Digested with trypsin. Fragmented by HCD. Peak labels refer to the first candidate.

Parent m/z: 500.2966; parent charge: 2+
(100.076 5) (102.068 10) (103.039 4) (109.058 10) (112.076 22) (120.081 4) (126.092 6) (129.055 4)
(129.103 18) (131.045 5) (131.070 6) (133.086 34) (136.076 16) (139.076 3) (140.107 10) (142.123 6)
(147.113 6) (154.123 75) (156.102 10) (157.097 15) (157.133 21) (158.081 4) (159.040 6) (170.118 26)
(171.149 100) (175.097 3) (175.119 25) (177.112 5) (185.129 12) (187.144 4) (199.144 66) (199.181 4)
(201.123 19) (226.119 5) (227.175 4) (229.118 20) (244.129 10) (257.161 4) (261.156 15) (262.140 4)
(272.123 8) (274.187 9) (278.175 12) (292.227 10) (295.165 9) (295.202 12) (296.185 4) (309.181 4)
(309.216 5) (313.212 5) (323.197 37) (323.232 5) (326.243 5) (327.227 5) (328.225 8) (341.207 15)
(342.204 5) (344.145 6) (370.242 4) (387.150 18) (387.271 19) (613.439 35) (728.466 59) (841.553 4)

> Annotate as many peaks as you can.
175.119 [y1 +R], 274.187 [y2 +V], 387.271 [y3 +I], 613.439 [y5 +IL], 728.466 [y6 +D], 841.553 [y7 +I], 159.040 [b1 +[Carbamyl]-D], 272.123 [b2 +I], 387.150 [b3 +D], 257.161 [y2-NH3], 370.242 [y3-NH3], 131.045 [a1], 244.129 [a2], 326.243 [internal LIV], 342.204 [internal IDI]

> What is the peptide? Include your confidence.
[Carbamyl]-DIDILIVR (90%)

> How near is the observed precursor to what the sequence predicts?
A theoretical m/z of 500.2953 puts the error at +2.6 ppm.

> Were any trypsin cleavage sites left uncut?
It has none.

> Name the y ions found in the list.
y1, y2, y3, y5, y6 and y7.

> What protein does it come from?
Isocitrate dehydrogenase [NAD] subunit gamma 1, mitochondrial (Idh3g, P70404), residues 160 to 167.